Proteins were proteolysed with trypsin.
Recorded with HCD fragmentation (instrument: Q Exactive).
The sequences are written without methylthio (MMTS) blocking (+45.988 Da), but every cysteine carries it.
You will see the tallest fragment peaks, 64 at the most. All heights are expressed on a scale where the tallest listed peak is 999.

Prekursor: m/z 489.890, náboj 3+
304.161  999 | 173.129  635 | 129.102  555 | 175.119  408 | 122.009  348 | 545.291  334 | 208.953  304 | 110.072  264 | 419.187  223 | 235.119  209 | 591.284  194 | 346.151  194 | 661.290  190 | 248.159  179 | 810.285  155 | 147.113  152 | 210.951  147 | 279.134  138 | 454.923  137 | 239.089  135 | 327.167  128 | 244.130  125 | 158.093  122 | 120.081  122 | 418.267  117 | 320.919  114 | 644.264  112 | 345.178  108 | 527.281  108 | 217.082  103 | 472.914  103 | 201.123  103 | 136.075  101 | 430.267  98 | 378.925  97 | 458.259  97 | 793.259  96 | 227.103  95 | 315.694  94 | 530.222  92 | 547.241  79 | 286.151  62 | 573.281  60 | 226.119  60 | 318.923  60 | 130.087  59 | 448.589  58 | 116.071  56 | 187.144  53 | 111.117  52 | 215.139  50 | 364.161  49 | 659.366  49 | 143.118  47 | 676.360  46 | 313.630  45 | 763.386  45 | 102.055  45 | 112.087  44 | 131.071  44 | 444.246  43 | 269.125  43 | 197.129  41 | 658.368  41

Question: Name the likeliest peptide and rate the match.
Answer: SIKDTICNQDER
Confidence in the match: 0.99

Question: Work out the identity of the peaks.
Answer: y1 at 175.119; y2 at 304.161; y3 at 419.187; y4 at 547.241; y5 at 661.290; y6 at 810.285; b2 at 201.123; b4 at 444.246; b5 at 545.291; y1-17 at 158.093; y2-18 at 286.151; y4-17 at 530.222; y5-17 at 644.264; y6-17 at 793.259; b5-18 at 527.281; a2 at 173.129; int(TI-28) at 187.144; int(TI-18) at 197.129; int(TI) at 215.139; int(DT) at 217.082; int(KD) at 244.130; int(KDT-18) at 327.167; int(KDT) at 345.178; int(IKDT) at 458.259; imm E at 102.055; imm R-17 at 112.087

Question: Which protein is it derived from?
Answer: Coronin-1C (CORO1C, Q9ULV4), residues 450 to 461.